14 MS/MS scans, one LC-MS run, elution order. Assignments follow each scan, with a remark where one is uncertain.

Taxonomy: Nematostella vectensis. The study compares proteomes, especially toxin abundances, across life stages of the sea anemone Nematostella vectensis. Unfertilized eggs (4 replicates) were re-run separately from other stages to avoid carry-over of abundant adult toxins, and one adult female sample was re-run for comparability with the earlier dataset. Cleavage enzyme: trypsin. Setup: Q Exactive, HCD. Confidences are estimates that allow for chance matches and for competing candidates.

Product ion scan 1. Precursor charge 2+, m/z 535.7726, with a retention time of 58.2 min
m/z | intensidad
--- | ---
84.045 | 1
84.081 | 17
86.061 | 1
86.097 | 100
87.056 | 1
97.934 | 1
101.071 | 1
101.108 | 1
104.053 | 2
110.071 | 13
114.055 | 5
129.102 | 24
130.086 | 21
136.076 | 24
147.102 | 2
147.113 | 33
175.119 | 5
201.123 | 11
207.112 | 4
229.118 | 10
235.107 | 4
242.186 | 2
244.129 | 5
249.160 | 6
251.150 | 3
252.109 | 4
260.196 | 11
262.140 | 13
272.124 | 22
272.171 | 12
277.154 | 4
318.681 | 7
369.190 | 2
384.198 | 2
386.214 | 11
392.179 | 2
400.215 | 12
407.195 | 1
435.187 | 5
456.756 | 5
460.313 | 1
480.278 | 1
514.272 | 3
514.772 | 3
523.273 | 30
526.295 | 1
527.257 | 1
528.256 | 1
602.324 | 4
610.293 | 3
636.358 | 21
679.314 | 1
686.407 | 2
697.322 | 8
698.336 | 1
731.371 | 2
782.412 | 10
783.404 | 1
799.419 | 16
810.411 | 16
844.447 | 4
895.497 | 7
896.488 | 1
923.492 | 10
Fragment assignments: none made
Rank 1: no peptide assigned
Measured neutral mass: 1069.531 Da

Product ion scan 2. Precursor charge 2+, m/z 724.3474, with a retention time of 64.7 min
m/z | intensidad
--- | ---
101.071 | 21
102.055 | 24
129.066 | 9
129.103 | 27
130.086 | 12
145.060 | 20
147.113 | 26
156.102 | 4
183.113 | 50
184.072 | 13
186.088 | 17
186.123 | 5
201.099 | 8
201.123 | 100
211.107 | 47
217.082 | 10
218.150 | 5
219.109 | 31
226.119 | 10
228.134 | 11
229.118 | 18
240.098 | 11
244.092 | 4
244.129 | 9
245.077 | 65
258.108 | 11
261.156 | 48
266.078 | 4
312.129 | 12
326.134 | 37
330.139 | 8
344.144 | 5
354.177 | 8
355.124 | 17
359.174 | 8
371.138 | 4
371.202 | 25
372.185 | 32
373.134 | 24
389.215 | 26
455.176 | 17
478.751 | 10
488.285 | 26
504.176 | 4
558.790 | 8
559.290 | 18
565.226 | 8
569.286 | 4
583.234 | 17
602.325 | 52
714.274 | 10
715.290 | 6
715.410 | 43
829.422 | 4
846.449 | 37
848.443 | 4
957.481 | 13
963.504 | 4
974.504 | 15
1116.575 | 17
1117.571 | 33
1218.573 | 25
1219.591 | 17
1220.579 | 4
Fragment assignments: none made
Rank 1: no reliable match
Measured neutral mass: 1446.680 Da

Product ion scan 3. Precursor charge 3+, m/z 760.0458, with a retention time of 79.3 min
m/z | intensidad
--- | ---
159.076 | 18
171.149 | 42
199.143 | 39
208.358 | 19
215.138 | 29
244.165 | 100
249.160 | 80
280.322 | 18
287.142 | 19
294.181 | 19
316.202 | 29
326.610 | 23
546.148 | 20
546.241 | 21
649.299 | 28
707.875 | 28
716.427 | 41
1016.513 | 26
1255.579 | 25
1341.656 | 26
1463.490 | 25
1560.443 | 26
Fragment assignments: none made
Rank 1: unknown
Measured neutral mass: 2277.116 Da

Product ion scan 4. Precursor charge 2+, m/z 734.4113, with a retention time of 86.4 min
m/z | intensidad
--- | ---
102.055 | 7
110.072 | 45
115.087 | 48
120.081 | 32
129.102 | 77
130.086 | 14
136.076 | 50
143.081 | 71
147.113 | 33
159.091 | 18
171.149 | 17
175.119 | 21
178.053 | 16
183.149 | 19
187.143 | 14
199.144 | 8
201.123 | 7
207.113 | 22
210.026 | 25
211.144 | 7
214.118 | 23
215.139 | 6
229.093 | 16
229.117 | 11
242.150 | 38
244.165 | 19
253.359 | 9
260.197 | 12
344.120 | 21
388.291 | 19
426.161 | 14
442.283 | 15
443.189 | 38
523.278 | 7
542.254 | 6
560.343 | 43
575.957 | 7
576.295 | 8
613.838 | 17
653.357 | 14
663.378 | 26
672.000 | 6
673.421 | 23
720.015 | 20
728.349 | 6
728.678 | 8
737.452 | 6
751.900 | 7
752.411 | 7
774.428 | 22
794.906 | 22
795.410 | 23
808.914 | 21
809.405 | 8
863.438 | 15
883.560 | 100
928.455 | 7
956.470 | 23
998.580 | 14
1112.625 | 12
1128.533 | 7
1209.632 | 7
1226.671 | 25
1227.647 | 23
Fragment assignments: none made
Rank 1: no reliable match
Measured neutral mass: 1466.808 Da

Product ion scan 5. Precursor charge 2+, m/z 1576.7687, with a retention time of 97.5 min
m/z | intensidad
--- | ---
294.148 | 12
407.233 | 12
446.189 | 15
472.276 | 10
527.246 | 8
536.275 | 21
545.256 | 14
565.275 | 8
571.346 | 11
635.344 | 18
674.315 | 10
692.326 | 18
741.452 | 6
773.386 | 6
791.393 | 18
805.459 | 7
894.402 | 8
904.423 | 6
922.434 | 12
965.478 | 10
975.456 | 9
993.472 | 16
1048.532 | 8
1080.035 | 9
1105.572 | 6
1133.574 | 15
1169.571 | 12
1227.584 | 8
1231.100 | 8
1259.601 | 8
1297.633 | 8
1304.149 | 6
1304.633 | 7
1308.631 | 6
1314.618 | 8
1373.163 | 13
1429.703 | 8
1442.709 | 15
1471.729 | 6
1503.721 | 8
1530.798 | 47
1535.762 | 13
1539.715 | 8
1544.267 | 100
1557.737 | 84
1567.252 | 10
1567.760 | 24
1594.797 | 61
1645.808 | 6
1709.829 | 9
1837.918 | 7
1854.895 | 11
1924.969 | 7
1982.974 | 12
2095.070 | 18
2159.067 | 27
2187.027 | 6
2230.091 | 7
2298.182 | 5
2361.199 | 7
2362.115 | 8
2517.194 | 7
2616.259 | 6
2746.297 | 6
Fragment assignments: none made
Rank 1: unassigned
Measured neutral mass: 3151.523 Da

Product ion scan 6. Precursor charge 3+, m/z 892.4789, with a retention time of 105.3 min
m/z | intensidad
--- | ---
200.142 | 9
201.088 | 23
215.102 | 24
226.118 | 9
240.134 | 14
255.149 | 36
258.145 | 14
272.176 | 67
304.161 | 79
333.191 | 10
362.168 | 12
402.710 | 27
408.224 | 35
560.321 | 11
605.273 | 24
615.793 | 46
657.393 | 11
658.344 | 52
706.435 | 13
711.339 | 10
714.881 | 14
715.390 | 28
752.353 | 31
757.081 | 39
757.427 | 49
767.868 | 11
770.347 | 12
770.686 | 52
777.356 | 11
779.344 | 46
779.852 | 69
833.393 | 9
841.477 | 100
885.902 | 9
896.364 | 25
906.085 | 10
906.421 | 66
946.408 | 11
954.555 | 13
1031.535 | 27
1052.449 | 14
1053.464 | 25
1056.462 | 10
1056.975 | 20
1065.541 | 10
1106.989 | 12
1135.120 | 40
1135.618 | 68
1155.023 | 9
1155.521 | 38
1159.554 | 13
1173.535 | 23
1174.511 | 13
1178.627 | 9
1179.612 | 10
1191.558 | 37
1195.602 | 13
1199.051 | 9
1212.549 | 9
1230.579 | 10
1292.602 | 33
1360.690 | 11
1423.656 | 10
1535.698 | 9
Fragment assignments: none made
Rank 1: none found
Measured neutral mass: 2674.415 Da

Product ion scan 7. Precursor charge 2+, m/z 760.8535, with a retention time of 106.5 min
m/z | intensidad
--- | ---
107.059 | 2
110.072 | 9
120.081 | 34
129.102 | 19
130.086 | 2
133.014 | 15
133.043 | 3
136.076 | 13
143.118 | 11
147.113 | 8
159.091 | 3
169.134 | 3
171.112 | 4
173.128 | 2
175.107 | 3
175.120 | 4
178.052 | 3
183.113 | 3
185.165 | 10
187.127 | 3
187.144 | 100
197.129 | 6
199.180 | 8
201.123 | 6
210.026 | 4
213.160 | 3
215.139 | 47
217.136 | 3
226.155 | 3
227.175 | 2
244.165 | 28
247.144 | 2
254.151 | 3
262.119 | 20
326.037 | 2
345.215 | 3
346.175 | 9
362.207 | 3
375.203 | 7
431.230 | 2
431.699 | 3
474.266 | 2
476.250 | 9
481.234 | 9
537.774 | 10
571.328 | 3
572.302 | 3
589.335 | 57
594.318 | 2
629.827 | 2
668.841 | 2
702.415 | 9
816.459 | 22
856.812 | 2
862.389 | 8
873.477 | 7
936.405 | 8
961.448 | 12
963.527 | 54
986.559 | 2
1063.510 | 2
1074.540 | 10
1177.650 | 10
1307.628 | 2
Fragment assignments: none made
Rank 1: unidentified
Measured neutral mass: 1519.692 Da

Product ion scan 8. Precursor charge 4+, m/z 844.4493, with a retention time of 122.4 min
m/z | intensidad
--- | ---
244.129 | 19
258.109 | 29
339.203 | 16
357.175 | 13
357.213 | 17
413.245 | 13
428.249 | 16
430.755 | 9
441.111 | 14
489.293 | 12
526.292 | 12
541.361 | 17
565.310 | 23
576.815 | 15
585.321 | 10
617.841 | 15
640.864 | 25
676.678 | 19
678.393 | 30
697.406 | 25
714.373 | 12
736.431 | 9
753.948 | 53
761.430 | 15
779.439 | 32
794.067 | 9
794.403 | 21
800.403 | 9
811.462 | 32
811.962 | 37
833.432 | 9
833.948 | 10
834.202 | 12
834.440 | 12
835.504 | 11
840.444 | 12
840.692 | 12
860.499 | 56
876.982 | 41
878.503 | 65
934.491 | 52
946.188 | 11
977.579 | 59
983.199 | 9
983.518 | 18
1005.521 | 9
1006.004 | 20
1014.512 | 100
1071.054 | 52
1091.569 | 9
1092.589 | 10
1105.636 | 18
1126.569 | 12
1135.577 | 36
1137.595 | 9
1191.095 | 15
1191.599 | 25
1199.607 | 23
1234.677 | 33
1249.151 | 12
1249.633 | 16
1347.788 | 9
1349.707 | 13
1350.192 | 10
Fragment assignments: none made
Rank 1: unassigned
Measured neutral mass: 3373.768 Da

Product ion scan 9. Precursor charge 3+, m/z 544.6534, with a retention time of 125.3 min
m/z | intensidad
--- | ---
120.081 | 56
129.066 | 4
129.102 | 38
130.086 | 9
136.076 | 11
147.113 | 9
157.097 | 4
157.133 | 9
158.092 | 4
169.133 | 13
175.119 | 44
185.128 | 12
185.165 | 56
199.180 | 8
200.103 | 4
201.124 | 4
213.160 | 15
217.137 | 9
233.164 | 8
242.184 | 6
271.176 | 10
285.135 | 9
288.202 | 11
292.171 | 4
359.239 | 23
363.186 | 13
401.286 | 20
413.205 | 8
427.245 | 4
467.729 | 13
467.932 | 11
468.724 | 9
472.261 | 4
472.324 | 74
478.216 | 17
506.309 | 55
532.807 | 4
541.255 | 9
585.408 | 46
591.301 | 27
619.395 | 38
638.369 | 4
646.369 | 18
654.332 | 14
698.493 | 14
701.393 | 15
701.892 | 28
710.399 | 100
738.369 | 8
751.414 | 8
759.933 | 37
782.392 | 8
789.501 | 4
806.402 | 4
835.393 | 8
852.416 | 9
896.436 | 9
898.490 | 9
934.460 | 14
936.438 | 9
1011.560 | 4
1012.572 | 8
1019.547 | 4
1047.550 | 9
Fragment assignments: none made
Rank 1: no confident match
Measured neutral mass: 1630.938 Da

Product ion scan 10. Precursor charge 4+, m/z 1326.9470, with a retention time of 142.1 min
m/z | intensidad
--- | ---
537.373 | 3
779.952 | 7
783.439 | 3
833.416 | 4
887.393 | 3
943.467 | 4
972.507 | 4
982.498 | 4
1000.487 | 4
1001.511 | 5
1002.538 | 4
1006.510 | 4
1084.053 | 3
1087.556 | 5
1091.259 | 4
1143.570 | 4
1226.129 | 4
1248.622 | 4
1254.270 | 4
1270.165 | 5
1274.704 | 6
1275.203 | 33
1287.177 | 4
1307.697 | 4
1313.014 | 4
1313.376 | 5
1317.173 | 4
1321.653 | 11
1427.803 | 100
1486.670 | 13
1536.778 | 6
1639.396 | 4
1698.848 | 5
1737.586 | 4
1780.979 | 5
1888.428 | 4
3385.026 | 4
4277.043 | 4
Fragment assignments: none made
Rank 1: no reliable match
Measured neutral mass: 5303.759 Da

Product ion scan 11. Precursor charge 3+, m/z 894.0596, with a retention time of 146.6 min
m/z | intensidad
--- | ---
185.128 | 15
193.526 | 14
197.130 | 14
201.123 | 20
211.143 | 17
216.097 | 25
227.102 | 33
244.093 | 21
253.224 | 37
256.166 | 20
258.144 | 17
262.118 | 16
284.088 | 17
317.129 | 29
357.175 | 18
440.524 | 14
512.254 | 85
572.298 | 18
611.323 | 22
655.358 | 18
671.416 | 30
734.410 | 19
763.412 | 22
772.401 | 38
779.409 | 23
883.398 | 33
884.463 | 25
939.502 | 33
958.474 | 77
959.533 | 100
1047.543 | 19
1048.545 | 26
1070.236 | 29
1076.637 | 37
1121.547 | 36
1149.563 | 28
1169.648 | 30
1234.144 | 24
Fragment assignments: none made
Rank 1: no peptide assigned
Measured neutral mass: 2679.157 Da

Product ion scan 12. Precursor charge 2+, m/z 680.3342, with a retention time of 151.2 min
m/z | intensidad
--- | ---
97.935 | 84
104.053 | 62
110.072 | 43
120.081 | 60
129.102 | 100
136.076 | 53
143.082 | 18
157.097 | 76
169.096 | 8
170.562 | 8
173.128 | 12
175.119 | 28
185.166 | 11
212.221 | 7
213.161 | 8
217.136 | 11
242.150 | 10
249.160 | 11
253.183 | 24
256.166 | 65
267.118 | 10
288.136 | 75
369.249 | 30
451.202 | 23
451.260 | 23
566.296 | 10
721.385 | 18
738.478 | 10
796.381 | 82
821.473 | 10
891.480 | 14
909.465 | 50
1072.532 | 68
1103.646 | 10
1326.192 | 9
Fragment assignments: none made
Rank 1: unidentified
Measured neutral mass: 1358.654 Da

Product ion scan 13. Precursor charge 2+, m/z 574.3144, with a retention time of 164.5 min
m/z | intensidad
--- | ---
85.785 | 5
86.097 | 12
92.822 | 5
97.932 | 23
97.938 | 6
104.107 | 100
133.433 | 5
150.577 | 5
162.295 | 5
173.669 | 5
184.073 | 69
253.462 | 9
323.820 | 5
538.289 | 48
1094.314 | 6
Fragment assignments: y4 538.29; immonium L/I 86.10
Rank 1: DPRQIVTYR
Confidence: toss-up
Measured neutral mass: 1146.614 Da

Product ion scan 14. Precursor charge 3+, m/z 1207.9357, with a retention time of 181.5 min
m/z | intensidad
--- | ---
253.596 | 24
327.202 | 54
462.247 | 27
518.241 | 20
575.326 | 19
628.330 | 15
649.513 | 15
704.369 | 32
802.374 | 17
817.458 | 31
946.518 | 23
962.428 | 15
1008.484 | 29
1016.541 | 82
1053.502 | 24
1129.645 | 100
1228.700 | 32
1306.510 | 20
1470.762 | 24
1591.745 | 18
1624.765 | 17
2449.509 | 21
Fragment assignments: none made
Rank 1: no peptide assigned
Measured neutral mass: 3620.785 Da